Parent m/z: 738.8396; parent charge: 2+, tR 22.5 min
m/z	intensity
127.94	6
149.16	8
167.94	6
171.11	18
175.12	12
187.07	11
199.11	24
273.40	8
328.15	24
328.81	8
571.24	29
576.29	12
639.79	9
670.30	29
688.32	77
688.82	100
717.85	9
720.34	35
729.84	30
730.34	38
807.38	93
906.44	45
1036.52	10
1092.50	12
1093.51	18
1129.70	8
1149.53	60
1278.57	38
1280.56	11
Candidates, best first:
1) TPEGGEVSGSGSAWR, 99%
PTMs: none
Formula: C61H93N19O24
Monoisotopic mass: 1475.6641 Da
Bond coverage: 9 of 14
Organism: Ferrimicrobium acidiphilum
Observed mass: 1475.665 Da
Specificity: one end was not made by the enzyme
Stretches of unproven order: G5-E6, G9-S10, G11-W14
Matched peaks:
m/z 175.12: y1
m/z 576.29: y5
m/z 720.34: y7
m/z 807.38: y8
m/z 906.44: y9
m/z 1092.50: y11
m/z 1149.53: y12
m/z 1278.57: y13
m/z 639.79: y13^2+
m/z 688.32: y14^2+
m/z 199.11: b2
m/z 328.15: b3
m/z 571.24: b6
m/z 670.30: b7
m/z 171.11: a2
m/z 729.84: prec-H2O^2+
m/z 187.07: internal EG
m/z 688.82: y14^2+ 13C
m/z 730.34: prec-H2O^2+ 13C

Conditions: Biological source: Ferrimicrobium acidiphilum DSM 19497. Experimental condition: strain: DSM 19497; material: cells. Enzyme used for proteolysis: trypsin. MS2 spectra: HCD, acquired on Orbitrap Fusion.